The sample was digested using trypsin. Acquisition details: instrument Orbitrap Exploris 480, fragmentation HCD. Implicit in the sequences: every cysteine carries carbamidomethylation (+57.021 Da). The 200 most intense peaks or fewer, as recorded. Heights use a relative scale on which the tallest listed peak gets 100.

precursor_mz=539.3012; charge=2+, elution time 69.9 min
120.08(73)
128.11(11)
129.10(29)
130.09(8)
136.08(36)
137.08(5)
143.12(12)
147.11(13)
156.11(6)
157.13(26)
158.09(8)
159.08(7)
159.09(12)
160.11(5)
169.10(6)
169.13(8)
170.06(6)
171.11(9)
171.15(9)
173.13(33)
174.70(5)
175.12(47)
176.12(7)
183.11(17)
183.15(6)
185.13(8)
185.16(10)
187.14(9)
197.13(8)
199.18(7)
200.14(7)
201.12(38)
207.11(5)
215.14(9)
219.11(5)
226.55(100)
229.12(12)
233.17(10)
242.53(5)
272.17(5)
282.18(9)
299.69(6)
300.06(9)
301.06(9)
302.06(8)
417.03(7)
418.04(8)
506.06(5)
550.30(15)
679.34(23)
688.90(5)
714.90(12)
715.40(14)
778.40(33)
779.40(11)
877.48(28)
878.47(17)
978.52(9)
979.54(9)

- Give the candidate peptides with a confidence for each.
  1. VTVVEFLDR (prob. 0.99)

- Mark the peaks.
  {"175.12": "y1", "550.30": "y4", "679.34": "y5", "778.40": "y6", "877.48": "y7", "978.52": "y8", "201.12": "b2", "158.09": "y1-17", "183.11": "b2-18", "282.18": "b3-18", "173.13": "a2", "120.08": "imm. F", "176.12": "y1 M+1"}

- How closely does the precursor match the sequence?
  Calculated m/z: 539.3006; error: +1.1 ppm.

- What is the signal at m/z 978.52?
  The ion at m/z 978.52 is y8, corresponding to the last 8 residues (TVVEFLDR), charge 1+.

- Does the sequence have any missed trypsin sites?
  It has none.

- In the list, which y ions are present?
  y1, y4, y5, y6, y7 and y8.